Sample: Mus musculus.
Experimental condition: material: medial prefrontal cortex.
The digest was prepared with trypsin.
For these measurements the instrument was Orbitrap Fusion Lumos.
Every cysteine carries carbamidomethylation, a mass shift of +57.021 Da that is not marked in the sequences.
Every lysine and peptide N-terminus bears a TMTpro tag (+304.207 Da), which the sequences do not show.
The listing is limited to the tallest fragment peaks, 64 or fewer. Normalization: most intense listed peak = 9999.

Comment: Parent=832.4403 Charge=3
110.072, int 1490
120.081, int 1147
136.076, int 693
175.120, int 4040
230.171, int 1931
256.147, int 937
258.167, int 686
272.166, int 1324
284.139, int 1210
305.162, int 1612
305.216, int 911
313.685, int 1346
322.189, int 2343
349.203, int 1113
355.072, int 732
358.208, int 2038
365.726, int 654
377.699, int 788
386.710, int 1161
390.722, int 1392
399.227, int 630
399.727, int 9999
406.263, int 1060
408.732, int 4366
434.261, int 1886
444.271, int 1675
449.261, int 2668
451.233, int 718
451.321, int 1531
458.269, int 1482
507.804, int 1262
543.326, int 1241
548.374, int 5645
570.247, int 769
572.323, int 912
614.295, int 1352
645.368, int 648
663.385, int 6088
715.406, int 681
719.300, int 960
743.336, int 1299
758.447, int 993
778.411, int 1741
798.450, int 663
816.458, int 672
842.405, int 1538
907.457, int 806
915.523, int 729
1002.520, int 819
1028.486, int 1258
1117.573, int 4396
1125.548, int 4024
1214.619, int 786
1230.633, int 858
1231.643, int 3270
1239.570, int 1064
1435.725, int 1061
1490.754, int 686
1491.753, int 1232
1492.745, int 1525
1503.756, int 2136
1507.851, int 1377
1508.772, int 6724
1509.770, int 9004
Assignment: THTATVVELNPWVEYEFR [secure]
Bonds covered: 16 of 17
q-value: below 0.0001
Taxon: Mus musculus
Neutral mass: 2494.299 Da
Residues whose order the peaks leave open: T3-A4
Fragment assignments: 175.120 y1; 322.189 y2; 451.233 y3; 614.295 y4; 743.336 y5; 842.405 y6; 1028.486 y7; 1125.548 y8; 1239.570 y9; 406.263 b1; 543.326 b2; 272.166 b2 2+; 715.406 b4; 358.208 b4 2+; 816.458 b5; 408.732 b5 2+; 915.523 b6; 458.269 b6 2+; 507.804 b7 2+; 572.323 b8 2+; 305.162 y2-NH3; 313.685 b3-H2O 2+; 349.203 b4-H2O 2+; 798.450 b5-H2O; 399.727 b5-H2O 2+; 449.261 b6-H2O 2+; 256.147 internal-PW-CO; 284.139 internal-PW; 110.072 imm(H); 120.081 imm(F); 136.076 imm(Y); 305.216 intact tag